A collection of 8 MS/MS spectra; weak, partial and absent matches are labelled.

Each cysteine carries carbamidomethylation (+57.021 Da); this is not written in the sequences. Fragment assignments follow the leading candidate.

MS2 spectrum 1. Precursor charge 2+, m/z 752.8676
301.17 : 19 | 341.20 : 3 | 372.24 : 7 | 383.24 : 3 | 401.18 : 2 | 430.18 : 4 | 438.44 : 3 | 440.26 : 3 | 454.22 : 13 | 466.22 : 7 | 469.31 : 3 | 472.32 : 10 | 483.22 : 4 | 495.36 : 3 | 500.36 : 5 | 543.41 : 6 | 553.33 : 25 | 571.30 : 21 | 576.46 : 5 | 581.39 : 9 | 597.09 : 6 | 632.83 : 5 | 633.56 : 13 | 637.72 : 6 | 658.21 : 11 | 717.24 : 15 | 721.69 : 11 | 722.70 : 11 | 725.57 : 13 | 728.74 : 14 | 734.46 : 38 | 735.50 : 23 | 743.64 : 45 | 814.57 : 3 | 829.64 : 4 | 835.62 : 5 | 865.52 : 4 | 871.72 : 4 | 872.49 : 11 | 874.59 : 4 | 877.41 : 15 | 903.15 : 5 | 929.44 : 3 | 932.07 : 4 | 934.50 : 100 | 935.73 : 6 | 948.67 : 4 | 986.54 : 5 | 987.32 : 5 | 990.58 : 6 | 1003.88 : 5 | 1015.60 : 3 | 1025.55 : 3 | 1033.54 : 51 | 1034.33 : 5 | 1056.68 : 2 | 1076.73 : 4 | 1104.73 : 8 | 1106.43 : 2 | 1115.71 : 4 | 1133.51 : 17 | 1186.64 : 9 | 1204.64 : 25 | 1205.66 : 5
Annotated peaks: nothing assigned
Proposed peptides: unknown
Precursor neutral mass: 1503.721 Da

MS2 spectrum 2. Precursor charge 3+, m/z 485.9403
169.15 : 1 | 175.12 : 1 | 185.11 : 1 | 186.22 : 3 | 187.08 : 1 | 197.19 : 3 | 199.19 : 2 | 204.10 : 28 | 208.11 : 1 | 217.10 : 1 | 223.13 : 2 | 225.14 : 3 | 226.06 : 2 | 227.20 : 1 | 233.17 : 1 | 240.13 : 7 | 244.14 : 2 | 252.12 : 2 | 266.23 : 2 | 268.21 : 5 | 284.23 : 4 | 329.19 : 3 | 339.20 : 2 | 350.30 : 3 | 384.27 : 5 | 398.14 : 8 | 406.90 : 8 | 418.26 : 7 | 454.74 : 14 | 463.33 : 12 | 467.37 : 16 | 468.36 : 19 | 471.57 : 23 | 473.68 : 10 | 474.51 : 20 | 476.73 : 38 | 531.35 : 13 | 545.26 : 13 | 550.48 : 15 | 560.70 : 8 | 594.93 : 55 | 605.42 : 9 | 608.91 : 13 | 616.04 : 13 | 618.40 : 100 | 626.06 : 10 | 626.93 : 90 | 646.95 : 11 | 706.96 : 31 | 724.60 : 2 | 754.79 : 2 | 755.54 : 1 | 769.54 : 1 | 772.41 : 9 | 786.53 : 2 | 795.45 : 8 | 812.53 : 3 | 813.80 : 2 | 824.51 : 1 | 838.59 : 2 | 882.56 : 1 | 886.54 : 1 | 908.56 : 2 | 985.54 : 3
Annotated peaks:
204.10: y2 +GK
418.26: y4 +VD
531.35: y5 +L
266.23: y5^2
545.26: y10^2
594.93: y11^2 +V
268.21: b2 +(+26.02)-QL
618.40: b5 +VNH
812.53: b7 +GH
406.90: b7^2
626.93: b11^2
186.22: y2-H2O
350.30: b3-NH3
329.19: b6-H2O^2
795.45: b7-NH3
240.13: a2
339.20: a3
398.14: b7-H2O^2 or b7-NH3^2
454.74: b8-NH3^2 or b8-H2O^2
463.33: b8^2 or b4-H2O
560.70: b10-H2O^2 or b10-NH3^2
Proposed peptides: {"(+26.02)-QLVNHGHILVDGK": "very likely, 85%"}
Modifications: an acetaldehyde adduct on the N-terminus | Monoisotopic mass: 1454.7994 Da | Mass error: -0.2 ppm | Precursor neutral mass: 1454.799 Da

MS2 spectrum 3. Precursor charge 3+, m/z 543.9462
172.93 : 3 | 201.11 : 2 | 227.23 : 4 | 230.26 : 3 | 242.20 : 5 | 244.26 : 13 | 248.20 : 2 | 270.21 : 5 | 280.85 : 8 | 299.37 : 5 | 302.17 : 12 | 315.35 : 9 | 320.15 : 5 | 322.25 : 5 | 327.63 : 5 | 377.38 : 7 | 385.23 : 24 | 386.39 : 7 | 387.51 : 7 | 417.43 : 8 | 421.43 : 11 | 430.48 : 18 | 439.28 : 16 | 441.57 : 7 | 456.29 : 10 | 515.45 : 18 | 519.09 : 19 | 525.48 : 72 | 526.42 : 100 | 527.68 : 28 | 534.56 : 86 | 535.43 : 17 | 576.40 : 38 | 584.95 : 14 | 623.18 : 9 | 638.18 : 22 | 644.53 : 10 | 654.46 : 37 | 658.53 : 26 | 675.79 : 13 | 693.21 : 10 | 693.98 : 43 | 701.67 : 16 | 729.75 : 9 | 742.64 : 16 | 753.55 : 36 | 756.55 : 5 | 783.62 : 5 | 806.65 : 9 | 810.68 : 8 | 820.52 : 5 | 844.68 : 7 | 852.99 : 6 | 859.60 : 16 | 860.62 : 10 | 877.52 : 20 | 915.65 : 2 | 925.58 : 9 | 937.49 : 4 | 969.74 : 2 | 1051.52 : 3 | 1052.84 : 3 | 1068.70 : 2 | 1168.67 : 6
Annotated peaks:
244.26: y2 +PK
315.35: y3 +A
576.40: y6 +GGF
820.52: y8 +DE
877.52: y9 +G
439.28: y9^2
654.46: b6
753.55: b7 +V
377.38: b7^2
925.58: b9 +GD
527.68: b10^2 +E
1168.67: b12 +GG
584.95: b12^2
658.53: b13^2 +F
693.98: b14^2 +A
742.64: b15^2 +P
227.23: y2-NH3
430.48: y9-H2O^2
515.45: y11-H2O^2
519.09: b10-H2O^2
Proposed peptides: {"(+26.02)-RGLETAVGDEGGFAPK": "likely, 80%"}
Precursor neutral mass: 1628.817 Da

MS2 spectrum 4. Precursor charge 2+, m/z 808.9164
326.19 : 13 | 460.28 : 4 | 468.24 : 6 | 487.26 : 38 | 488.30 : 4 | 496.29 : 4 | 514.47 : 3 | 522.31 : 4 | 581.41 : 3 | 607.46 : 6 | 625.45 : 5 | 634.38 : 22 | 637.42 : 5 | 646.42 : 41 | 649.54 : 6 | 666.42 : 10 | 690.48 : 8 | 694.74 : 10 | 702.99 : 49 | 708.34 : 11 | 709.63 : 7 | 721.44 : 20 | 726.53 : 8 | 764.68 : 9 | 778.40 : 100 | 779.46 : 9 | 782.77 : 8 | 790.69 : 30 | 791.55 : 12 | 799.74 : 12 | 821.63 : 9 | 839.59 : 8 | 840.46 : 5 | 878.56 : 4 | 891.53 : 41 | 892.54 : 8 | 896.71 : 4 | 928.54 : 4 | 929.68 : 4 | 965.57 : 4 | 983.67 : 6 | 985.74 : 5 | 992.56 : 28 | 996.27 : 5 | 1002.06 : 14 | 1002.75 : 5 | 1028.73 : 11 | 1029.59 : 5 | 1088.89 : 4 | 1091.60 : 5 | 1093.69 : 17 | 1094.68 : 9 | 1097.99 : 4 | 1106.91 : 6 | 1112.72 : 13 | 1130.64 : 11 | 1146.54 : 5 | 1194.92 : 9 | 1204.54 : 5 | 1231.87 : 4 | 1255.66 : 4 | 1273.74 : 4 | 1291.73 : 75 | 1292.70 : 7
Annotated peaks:
487.26: y4
634.38: y5 +F
721.44: y6 +S
778.40: y7 +G
891.53: y8 +I
992.56: y9 +T
1093.69: y10 +T
1291.73: y12 +PT
646.42: y12^2
702.99: y13^2 +L
326.19: b3 +PDL
625.45: b6 +PTT
726.53: b7 +T
839.59: b8 +I
983.67: b10 +GS
1130.64: b11 +F
1273.74: y12-H2O
607.46: b6-H2O
708.34: b7-H2O
878.56: b9-H2O
965.57: b10-H2O
1112.72: b11-H2O
496.29: a5
799.74: precursor-H2O^2
488.30: y4 iso1
779.46: y7 iso1
840.46: b8 iso1
892.54: y8 iso1
1094.68: y10 iso1
1292.70: y12 iso1
Proposed peptides: {"PDLPTTTIGSFPQSR": "near certain, 99%"}
Modifications: none | Monoisotopic mass: 1615.8206 Da | Mass error: -1.4 ppm | Precursor neutral mass: 1615.818 Da

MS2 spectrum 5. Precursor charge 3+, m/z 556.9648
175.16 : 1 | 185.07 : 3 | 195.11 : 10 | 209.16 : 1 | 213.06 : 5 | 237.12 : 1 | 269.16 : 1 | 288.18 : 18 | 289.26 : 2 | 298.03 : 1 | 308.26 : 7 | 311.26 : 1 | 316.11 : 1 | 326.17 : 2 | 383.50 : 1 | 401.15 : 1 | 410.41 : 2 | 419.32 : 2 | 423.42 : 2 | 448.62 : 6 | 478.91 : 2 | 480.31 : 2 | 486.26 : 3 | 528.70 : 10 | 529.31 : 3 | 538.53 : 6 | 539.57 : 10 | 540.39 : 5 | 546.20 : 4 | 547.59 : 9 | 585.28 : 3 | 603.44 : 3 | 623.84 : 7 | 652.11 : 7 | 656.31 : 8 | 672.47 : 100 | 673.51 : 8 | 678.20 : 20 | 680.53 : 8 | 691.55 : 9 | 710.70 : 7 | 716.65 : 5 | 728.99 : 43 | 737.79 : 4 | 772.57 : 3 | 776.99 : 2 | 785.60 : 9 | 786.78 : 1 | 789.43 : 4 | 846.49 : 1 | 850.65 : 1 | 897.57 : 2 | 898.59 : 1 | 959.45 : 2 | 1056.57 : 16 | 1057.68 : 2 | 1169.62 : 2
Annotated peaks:
288.18: y2 +IR
603.44: y5 +AED
623.84: y11^2
672.47: y12^2 +P
448.62: y12^3
728.99: y13^2 +L
772.57: y14^2 +S
213.06: b2 +(+26.02)-VS
480.31: b5 +LPG
691.55: b13^2
585.28: y5-H2O
195.11: b2-H2O
308.26: b3-H2O
185.07: a2
Proposed peptides: {"(+26.02)-VSLPGITEKDAEDIR": "very likely, 85%"}
Modifications: an acetaldehyde adduct on the N-terminus | Monoisotopic mass: 1667.8730 Da | Mass error: -0.3 ppm | Precursor neutral mass: 1667.873 Da

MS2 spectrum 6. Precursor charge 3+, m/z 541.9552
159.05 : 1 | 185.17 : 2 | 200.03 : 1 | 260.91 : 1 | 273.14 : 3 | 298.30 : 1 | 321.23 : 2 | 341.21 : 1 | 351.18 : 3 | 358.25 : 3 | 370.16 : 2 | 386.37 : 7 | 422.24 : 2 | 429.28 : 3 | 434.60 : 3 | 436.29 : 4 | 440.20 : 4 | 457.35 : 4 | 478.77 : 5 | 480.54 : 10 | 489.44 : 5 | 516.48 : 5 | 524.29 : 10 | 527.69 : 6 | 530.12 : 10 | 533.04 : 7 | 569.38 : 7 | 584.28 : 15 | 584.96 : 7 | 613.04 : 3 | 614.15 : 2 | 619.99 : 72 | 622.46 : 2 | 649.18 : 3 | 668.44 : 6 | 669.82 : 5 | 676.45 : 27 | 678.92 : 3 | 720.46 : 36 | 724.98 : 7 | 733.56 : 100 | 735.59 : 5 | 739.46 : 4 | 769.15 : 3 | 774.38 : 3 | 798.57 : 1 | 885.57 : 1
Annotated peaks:
569.38: y5
668.44: y6 +V
739.46: y7 +A
720.46: y14^2
185.17: b2 +AL
478.77: b10^2
678.92: b14^2
735.59: b15^2 +L
422.24: y4-H2O
669.82: b14-H2O^2
584.28: b12-H2O^2 or b12-NH3^2
Proposed peptides: {"ALPMNTGAEAVETALK(+8.01)": "very likely, 90%"}
Modifications: a heavy SILAC label on K16 | Monoisotopic mass: 1622.8429 Da | Mass error: +0.5 ppm | Precursor neutral mass: 1622.844 Da

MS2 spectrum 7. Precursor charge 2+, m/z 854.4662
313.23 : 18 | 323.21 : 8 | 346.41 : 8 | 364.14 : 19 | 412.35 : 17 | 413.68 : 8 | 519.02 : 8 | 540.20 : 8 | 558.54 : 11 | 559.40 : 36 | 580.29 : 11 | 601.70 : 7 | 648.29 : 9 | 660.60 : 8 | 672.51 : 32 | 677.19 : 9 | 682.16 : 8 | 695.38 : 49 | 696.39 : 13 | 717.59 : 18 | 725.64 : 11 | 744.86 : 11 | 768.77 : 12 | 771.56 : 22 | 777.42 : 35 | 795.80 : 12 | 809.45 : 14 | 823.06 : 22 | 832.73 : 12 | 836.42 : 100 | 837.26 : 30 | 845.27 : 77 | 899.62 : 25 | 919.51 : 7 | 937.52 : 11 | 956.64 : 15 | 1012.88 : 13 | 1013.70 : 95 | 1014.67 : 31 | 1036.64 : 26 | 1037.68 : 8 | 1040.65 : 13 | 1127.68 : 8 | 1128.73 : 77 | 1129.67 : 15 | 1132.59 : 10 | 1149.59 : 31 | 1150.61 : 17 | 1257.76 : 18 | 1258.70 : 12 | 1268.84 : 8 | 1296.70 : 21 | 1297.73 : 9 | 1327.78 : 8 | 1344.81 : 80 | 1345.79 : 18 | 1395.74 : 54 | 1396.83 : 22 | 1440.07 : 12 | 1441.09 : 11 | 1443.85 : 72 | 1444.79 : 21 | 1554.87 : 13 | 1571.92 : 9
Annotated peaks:
313.23: y3 +GTK(+8.01)
412.35: y4 +V
559.40: y5 +F
672.51: y6 +L
771.56: y7 +V
899.62: y8 +Q
956.64: y9 +G
1013.70: y10 +G
1128.73: y11 +D
1257.76: y12 +E
1344.81: y13 +S
1443.85: y14 +V
1571.92: y15 +Q
580.29: b5
695.38: b6 +D
809.45: b8 +GG
937.52: b9 +Q
1036.64: b10 +V
519.02: b10^2
1149.59: b11 +L
1296.70: b12 +F
1395.74: b13 +V
1327.78: y13-NH3
1554.87: y15-NH3
346.41: b3-H2O
919.51: b9-H2O
1132.59: b11-NH3
777.42: b15^2 or y15-H2O^2
845.27: precursor-H2O^2
696.39: b6 iso1
1014.67: y10 iso1
1037.68: b10 iso1
1129.67: y11 iso1
1150.61: b11 iso1
1258.70: y12 iso1
1297.73: b12 iso1
1345.79: y13 iso1
1396.83: b13 iso1
1444.79: y14 iso1
Proposed peptides: {"K(+8.01)QVSEDGGQVLFVGTK(+8.01)": "near certain, 99%"}
Modifications: a heavy SILAC label on K1 and a heavy SILAC label on K16 | Monoisotopic mass: 1706.9174 Da | Mass error: +0.3 ppm | Precursor neutral mass: 1706.918 Da

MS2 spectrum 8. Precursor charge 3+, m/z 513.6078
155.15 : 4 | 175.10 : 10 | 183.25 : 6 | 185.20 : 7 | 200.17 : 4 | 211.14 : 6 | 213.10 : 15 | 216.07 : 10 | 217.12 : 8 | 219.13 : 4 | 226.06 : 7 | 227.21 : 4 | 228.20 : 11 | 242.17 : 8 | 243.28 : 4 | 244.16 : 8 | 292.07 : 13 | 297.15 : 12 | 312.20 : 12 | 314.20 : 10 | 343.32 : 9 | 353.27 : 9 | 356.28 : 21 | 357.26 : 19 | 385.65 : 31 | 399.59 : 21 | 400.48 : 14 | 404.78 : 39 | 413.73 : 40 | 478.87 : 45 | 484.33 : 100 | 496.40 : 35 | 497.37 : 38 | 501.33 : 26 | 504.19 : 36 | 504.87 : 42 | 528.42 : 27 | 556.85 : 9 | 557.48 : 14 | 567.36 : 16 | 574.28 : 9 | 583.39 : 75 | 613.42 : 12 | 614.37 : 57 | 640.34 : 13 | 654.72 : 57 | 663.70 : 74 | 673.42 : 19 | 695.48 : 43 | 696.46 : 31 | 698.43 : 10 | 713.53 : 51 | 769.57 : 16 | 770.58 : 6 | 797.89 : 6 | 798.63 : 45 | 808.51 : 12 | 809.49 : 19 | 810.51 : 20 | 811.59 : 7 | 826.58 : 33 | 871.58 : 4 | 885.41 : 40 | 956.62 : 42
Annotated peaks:
155.15: y1 +K(+8.01)
242.17: y2 +S
356.28: y3 +N
484.33: y4 +Q
583.39: y5 +V
769.57: y7 +DA
826.58: y8 +G
413.73: y8^2
663.70: y13^2
213.10: b2 +IV
312.20: b3 +V
885.41: b9
956.62: b10 +A
478.87: b10^2
528.42: b11^2 +V
809.49: y8-NH3
185.20: a2
385.65: y7^2 or b8^2
557.48: b5 or y11^2
614.37: b6 or y12^2
713.53: y14^2 or b7
Proposed peptides: {"IVVNMGVGDAVQNSK(+8.01)": "near certain, 99%"}
Modifications: a heavy SILAC label on K15 | Monoisotopic mass: 1537.8014 Da | Mass error: +0.1 ppm | Precursor neutral mass: 1537.802 Da

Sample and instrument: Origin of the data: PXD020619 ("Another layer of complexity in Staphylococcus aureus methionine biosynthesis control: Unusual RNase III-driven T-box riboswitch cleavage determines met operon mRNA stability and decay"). The biological material was derived from Staphylococcus aureus subsp. aureus str. Newman. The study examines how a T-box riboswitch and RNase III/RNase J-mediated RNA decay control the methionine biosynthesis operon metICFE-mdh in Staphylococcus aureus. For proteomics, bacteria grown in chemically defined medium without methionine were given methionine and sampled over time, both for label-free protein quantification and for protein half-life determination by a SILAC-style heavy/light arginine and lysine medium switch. The peptides result from digestion with trypsin. Fragment tolerance: 0.5 m/z.